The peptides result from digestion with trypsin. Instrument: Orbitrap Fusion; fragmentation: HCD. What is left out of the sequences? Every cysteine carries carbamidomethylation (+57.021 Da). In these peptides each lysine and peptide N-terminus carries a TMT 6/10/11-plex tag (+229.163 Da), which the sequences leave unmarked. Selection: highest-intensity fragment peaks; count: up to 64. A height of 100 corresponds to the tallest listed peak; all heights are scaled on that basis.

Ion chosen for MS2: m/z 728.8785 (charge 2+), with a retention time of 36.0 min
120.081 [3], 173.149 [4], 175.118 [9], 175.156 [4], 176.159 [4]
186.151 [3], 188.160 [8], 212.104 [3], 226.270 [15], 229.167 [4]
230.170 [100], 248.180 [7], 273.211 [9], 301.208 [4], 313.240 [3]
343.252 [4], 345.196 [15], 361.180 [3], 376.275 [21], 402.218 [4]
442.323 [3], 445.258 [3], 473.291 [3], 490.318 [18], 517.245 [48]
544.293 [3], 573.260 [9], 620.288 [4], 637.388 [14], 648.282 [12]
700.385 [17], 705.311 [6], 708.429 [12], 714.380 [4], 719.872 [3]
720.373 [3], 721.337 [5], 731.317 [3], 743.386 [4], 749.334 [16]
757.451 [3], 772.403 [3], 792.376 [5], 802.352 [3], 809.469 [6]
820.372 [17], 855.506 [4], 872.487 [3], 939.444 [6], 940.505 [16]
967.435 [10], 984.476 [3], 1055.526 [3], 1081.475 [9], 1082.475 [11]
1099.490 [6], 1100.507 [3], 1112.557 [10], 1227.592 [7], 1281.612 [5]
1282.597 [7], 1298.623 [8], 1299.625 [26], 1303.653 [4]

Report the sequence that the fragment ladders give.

Taking the precursor at m/z 728.8785 with its charge of 2+, we get a neutral mass of 1455.742 Da.

From a start of water plus a proton (19.018), the y ions read from the C-terminal end:
y1 376.275: +357.257 = K(+229.16)
y2 490.318: +114.043 = N
y3 637.388: +147.070 = F
y4 708.429: +71.041 = A
y5 809.469: +101.040 = T
y6 940.505: +131.036 = M
y7 1055.526: +115.021 = D
y8 1112.557: +57.031 = G
MH+ - last y ion: 344.19 = D with the terminal +229.16

b series, read from the N-terminus, starting from a proton (1.007):
b1 345.196: +344.189 = D with the terminal +229.16
b2 402.218: +57.022 = G
b3 517.245: +115.027 = D
b4 648.282: +131.037 = M
b5 749.334: +101.052 = T
b6 820.372: +71.038 = A
b7 967.435: +147.063 = F
b8 1081.475: +114.040 = N
End of the b ladder to MH+ - H2O: 357.26 = K(+229.16)

The peptide matched here is DGDMTAFNK; its mass is calculated as 1455.743 Da.

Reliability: 0.99
Ions assigned:
376.275 → y1
490.318 → y2
637.388 → y3
708.429 → y4
809.469 → y5
940.505 → y6
1055.526 → y7
1112.557 → y8
345.196 → b1
402.218 → b2
517.245 → b3
648.282 → b4
749.334 → b5
820.372 → b6
967.435 → b7
1081.475 → b8
473.291 → y2-NH3
731.317 → b5-H2O
802.352 → b6-H2O
620.288 → a4
721.337 → a5
792.376 → a6
939.444 → a7
719.872 → prec-H2O++
720.373 → prec-NH3++
120.081 → imm(F)
230.170 → cleaved tag
1082.475 → b8 iso1